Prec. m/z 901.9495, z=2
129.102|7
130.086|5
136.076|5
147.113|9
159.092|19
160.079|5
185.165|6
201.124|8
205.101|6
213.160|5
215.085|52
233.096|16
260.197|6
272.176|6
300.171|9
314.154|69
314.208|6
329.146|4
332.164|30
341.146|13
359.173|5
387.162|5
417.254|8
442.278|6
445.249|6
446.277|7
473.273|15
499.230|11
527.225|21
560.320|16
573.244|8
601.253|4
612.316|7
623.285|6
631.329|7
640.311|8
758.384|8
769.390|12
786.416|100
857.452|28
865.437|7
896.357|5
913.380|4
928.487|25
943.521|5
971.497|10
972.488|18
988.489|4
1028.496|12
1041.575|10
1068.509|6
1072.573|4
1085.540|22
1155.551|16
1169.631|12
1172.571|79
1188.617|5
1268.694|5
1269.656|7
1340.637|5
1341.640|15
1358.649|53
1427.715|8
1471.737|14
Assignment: MTVLWSNNAPENWIK, 0.99
Error: +1.3 ppm
Bond coverage: 12 of 14
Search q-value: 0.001
Order taken from the database: M1-T2, P10-E11
Fragment annotation: 786.416 y6, 1172.571 y10, 314.154 b3-18, 1358.649 y11, 215.085 b2-18, 332.164 b3, 857.452 y7, 1085.540 y9, 527.225 PENW internal, 159.092 immonium W, 1155.551 y10-17, 560.320 y4, 233.096 b2, 1471.737 y12, 341.146 PEN internal, 769.390 y6-17, 971.497 y8, 147.113 y1, 300.171 LW internal, 640.311 PENWI internal, 201.124 TV internal, 417.254 a4, 446.277 y3, 631.329 b5, 129.102 y1-18, 205.101 a2, 445.249 b4, 314.208 TVL internal, 1068.509 y9-17, 272.176 LW-28 internal, 185.165 VL-28 internal, 260.197 y2, 130.086 y1-17, 1340.637 y11-18, 213.160 VL internal, 387.162 SNNA internal

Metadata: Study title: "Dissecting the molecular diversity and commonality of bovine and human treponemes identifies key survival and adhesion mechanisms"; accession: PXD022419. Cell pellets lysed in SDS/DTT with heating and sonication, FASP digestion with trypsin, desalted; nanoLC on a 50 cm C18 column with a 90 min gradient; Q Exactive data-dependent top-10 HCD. Cleavage enzyme: trypsin. Mass spectrometer: Q Exactive.